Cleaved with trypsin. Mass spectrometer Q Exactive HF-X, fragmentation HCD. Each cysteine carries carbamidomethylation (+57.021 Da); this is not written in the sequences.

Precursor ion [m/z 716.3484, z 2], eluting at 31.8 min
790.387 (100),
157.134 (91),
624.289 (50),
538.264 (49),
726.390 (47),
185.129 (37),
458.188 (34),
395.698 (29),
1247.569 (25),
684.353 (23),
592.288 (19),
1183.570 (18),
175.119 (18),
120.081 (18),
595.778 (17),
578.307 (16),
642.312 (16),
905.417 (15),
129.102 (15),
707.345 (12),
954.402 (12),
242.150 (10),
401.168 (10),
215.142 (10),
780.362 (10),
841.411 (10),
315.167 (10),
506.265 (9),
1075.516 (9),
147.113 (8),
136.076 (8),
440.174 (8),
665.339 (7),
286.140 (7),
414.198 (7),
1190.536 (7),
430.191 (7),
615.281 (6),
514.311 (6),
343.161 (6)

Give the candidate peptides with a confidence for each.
{"AIGN(deam)GLDPDQM(ox)RK": "99%"}

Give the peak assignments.
| m/z | ion |
|---|---|
| 129.102 | y1-H2O |
| 147.113 | y1 |
| 157.134 | a2 |
| 185.129 | b2 |
| 242.150 | b3 |
| 286.140 | internal IGN(deam) |
| 343.161 | internal IGN(deam)G |
| 395.698 | y6++ |
| 401.168 | internal N(deam)GLD |
| 414.198 | b5 |
| 506.265 | y9-CH4SO++ |
| 514.311 | y4-CH4SO |
| 538.264 | y9++ |
| 578.307 | y4 |
| 592.288 | y11-CH4SO++ |
| 595.778 | y10++ |
| 615.281 | y11-H2O++ |
| 624.289 | y11++ |
| 642.312 | b7 |
| 684.353 | precursor-CH4SO++ |
| 707.345 | precursor-H2O++ |
| 726.390 | y6-CH4SO |
| 790.387 | y6 |
| 841.411 | y7-CH4SO |
| 905.417 | y7 |
| 1075.516 | y9 |
| 1183.570 | y11-CH4SO |
| 1247.569 | y11 |

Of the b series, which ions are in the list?
b2, b3, b5 and b7.

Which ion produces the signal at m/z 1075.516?
The identity of the m/z 1075.516 peak is y9: the last 9 residues (GLDPDQMRK), charge 1+.